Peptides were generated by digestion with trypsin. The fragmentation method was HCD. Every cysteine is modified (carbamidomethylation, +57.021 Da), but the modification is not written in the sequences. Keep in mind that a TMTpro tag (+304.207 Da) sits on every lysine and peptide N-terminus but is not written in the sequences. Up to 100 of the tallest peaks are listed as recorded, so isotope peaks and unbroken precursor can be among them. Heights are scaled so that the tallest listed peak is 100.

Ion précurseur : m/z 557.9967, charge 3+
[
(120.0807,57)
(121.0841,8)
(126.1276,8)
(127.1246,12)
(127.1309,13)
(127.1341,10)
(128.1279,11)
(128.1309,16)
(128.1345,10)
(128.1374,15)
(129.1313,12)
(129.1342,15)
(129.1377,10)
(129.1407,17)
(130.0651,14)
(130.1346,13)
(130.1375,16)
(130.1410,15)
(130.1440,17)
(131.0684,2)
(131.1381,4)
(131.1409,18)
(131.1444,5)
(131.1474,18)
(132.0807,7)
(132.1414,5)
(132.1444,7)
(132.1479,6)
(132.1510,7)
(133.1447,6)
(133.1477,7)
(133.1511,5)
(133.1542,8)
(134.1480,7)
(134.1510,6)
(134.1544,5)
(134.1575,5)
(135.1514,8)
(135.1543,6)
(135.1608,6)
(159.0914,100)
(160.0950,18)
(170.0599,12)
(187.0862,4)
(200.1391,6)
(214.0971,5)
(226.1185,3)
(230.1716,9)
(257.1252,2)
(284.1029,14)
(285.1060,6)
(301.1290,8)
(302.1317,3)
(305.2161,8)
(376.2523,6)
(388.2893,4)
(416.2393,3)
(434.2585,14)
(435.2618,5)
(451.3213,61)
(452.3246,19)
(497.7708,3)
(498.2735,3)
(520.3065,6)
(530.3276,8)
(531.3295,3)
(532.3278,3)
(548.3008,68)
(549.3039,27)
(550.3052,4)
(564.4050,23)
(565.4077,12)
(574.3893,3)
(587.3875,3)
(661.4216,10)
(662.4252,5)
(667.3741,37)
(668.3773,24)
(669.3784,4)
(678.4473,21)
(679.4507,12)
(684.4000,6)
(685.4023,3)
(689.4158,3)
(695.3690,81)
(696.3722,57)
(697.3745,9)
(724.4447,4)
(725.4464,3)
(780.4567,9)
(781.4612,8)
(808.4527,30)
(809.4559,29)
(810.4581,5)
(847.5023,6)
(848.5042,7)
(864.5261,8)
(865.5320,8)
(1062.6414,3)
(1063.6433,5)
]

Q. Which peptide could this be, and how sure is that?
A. ENFIWNLK 99%

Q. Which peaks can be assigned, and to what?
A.
  451.3213 y1
  564.4050 y2
  678.4473 y3
  864.5261 y4
  434.2585 b1
  548.3008 b2
  695.3690 b3
  808.4527 b4
  661.4216 y3-NH3
  847.5023 y4-NH3
  520.3065 a2
  667.3741 a3
  780.4567 a4
  301.1290 int(WN)
  120.0807 Imm-F
  159.0914 Imm-W
  305.2161 tag ion
  126.1276 reporter ion
  127.1246 reporter ion
  127.1309 reporter ion
  127.1341 reporter ion
  128.1279 reporter ion
  128.1309 reporter ion
  128.1345 reporter ion
  128.1374 reporter ion
  129.1313 reporter ion
  129.1342 reporter ion
  129.1377 reporter ion
  129.1407 reporter ion
  130.1346 reporter ion
  130.1375 reporter ion
  130.1410 reporter ion
  130.1440 reporter ion
  131.1381 reporter ion
  131.1409 reporter ion
  131.1444 reporter ion
  131.1474 reporter ion
  132.1414 reporter ion
  132.1444 reporter ion
  132.1479 reporter ion
  132.1510 reporter ion
  133.1447 reporter ion
  133.1477 reporter ion
  133.1511 reporter ion
  133.1542 reporter ion
  134.1480 reporter ion
  134.1510 reporter ion
  134.1544 reporter ion
  134.1575 reporter ion
  135.1514 reporter ion
  135.1543 reporter ion
  135.1608 reporter ion
  121.0841 Imm-F isotope
  160.0950 Imm-W isotope
  302.1317 int(WN) isotope
  435.2618 b1 isotope
  452.3246 y1 isotope
  549.3039 b2 isotope
  550.3052 b2 2nd isotope
  565.4077 y2 isotope
  662.4252 y3-NH3 isotope
  668.3773 a3 isotope
  669.3784 a3 2nd isotope
  679.4507 y3 isotope
  696.3722 b3 isotope
  697.3745 b3 2nd isotope
  781.4612 a4 isotope
  809.4559 b4 isotope
  810.4581 b4 2nd isotope
  865.5320 y4 isotope

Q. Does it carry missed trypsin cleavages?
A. None were missed.